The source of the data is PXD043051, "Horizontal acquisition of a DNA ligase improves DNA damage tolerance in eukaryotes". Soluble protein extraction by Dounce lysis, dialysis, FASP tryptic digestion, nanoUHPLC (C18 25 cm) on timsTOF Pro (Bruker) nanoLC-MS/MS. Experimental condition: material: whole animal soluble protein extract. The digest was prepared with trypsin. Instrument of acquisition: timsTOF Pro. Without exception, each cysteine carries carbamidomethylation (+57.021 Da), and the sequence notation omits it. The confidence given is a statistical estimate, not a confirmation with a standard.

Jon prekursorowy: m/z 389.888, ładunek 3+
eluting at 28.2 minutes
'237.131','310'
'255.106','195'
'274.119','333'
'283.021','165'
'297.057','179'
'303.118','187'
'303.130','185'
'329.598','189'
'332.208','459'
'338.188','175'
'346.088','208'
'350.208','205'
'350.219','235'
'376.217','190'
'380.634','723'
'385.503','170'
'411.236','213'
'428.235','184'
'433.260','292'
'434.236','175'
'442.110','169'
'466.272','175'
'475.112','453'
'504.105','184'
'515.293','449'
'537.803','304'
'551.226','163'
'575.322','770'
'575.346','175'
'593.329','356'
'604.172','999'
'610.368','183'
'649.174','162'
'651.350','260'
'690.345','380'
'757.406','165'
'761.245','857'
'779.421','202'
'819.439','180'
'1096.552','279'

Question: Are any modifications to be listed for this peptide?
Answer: No.

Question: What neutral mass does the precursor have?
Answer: 1166.642 Da, obtained as 3 × (m/z − 1.00728).

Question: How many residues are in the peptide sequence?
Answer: Length: 9 residues.

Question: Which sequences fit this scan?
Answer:
1. HVIKDWLEK | 95%

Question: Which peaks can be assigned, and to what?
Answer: 575.322: y4 | 332.208: b3-H2O | 690.345: y5 | 593.329: b5 | 237.131: b2 | 350.219: b3 | 779.421: b6 | 466.272: y7^2+